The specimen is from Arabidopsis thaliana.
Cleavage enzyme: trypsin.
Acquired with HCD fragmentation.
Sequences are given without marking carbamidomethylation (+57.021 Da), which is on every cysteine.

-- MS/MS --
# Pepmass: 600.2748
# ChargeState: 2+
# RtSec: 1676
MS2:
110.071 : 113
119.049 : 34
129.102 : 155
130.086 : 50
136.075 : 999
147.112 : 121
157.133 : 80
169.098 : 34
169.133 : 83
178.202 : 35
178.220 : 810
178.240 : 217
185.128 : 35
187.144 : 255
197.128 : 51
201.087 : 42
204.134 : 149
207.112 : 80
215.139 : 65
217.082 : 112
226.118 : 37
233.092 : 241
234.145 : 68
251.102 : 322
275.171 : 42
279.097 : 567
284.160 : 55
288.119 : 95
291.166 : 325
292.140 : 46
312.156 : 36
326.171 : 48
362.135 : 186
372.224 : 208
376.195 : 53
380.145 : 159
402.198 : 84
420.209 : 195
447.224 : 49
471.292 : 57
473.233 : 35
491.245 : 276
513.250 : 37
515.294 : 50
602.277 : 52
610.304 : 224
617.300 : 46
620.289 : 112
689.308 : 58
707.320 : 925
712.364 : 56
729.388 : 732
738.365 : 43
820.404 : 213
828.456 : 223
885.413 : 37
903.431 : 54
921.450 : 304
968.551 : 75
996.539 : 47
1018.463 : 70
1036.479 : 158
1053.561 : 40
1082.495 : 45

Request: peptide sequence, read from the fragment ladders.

Precursor m/z = 600.2748, charge = 2+, neutral mass = 1198.535 Da.

y-ion ladder, read starting at the C-terminus, from H2O plus a proton (19.018):
y1 147.112: +128.094 = K
y2 234.145: +87.033 = S
y3 291.166: +57.021 = G
y4 420.209: +129.043 = E
y5 491.245: +71.036 = A
y6 620.289: +129.044 = E
y7 707.320: +87.031 = S
y8 820.404: +113.084 = L/I
y9 921.450: +101.046 = T
y10 1036.479: +115.029 = D
From the last y ion up to MH+: 163.06 = Y

Starting from a proton (1.007), the b series reads from the N-terminus:
b2 279.097: +278.090 = a gap that could be D + Y, or F + M, or M + M(+15.99)
b3 380.145: +101.048 = T

Match: YDTISEAEGSK, calculated mass 1198.535 Da. The masses do not tell L from I, so that choice is not read from the ladders.

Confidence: 0.99
Peaks accounted for: 147.112 y1, 234.145 y2, 291.166 y3, 420.209 y4, 491.245 y5, 620.289 y6, 707.320 y7, 820.404 y8, 921.450 y9, 1036.479 y10, 279.097 b2, 380.145 b3, 129.102 y1-H2O, 130.086 y1-NH3, 402.198 y4-H2O, 473.233 y5-H2O, 602.277 y6-H2O, 689.308 y7-H2O, 1018.463 y10-H2O, 362.135 b3-H2O, 251.102 a2, 187.144 internal TI-CO, 197.128 internal TI-H2O, 201.087 internal EA, 215.139 internal TI, 217.082 internal DT, 288.119 internal SEA, 136.075 imm Y
Probable co-eluting peptide: RTGSIVDVPAGK (2+, m/z 600.34): 204.134 y2, 275.171 y3, 372.224 y4, 471.292 y5, 515.294 b5, 729.388 b7, 828.456 b8, 996.539 b10, 1053.561 b11